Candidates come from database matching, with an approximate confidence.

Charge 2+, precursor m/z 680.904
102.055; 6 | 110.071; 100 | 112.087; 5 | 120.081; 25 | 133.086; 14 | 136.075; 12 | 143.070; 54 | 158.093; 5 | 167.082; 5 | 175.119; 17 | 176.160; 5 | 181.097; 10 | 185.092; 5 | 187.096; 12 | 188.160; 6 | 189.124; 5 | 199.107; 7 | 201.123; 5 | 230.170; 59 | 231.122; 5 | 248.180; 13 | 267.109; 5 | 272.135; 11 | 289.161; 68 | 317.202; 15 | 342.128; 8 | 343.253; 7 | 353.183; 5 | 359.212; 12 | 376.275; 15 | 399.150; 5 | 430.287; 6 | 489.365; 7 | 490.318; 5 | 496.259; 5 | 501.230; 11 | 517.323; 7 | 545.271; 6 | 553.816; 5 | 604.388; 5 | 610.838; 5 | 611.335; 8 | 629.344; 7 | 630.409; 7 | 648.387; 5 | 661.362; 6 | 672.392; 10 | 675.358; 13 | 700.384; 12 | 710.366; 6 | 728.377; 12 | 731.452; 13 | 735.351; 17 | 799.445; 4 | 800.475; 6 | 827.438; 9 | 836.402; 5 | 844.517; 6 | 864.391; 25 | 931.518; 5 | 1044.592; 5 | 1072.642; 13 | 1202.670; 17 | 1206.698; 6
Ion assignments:
  112.087 imm(R-NH3)
  158.093 y1-NH3
  175.119 y1
  230.170 intact tag
  272.135 y2-NH3
  289.161 y2
  317.202 b1
  430.287 b2
  517.323 b3
  630.409 b4
  672.392 p-NH3++
  731.452 b5
  931.518 y8
  1044.592 y9
  1072.642 b8
First choice: [TMT6plex]-SISLTLLDNR
Reliability: 0.99
Modifications: a TMT 6/10/11-plex tag on the N-terminus | Formula: C56[13C]4H106N15[15N]O19 | Bonds covered: 7 of 9 | Neutral mass: 1359.793 Da | Termini: one end was not made by the enzyme | Order not fixed by the main ion series: L6-D8

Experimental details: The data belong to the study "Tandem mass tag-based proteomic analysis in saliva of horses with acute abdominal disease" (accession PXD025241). The analysed material came from Equus caballus. The sample: material: saliva; mixed conditions: acute abdominal disease and healthy horses with pooled internal standard. Digestion protease: trypsin. Mass spectrometer: Q Exactive Plus.